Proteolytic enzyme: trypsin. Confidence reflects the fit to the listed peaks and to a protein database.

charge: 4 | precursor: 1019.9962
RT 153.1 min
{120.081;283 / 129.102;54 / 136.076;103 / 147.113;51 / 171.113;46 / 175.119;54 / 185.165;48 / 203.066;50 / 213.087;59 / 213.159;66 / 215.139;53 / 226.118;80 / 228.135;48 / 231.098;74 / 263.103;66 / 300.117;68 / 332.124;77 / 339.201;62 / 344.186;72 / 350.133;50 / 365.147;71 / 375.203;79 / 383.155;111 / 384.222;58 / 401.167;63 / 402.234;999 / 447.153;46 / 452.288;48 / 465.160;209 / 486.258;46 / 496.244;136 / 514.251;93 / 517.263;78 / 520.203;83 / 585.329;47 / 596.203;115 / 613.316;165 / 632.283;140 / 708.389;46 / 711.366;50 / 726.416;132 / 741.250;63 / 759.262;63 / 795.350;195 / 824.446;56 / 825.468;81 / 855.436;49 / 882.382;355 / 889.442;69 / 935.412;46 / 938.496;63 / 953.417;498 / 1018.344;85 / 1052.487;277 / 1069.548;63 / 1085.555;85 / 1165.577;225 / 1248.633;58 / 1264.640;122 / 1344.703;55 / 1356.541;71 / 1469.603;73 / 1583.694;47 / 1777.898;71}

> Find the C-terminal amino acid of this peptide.
Lysine [K].

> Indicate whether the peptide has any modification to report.
The answer is no.

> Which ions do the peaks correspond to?
147.113 y1 +K | 402.234 y4 +PGT | 517.263 y5 +D | 632.283 y6 +D | 795.350 y7 +Y | 882.382 y8 +S | 953.417 y9 +A | 1052.487 y10 +V | 1165.577 y11 +L | 1264.640 y12 +V | 1777.898 y17 | 889.442 y17^2 | 203.066 b2 +DS | 350.133 b3 +F | 465.160 b4 +D | 596.203 b5 +M | 759.262 b6 +Y | 1018.344 b9 +SGD | 1356.541 b12 +PQL | 129.102 y1-H2O | 384.222 y4-H2O | 935.412 y9-H2O | 332.124 b3-H2O | 447.153 b4-H2O | 741.250 b6-H2O | 171.113 internal VA | 185.165 internal LV-CO | 213.087 internal DP | 213.159 internal LV | 215.139 internal LT | 226.118 internal PQ | 228.135 internal LN | 231.098 internal TE | 263.103 internal FD | 300.117 internal PDS | 339.201 internal PQL | 375.203 internal LNF | 401.167 internal PDST | 452.288 internal PQLL | 514.251 internal PDSTL | 613.316 internal PDSTLV | 120.081 Imm-F | 136.076 Imm-Y

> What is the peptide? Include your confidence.
DSFDMYSGDPQLLLNFLTEIPDSTLVLVASYDDPGTK
Confidence in the match: very high, 99%

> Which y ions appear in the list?
y1, y4, y5, y6, y7, y8, y9, y10, y11, y12 and y17.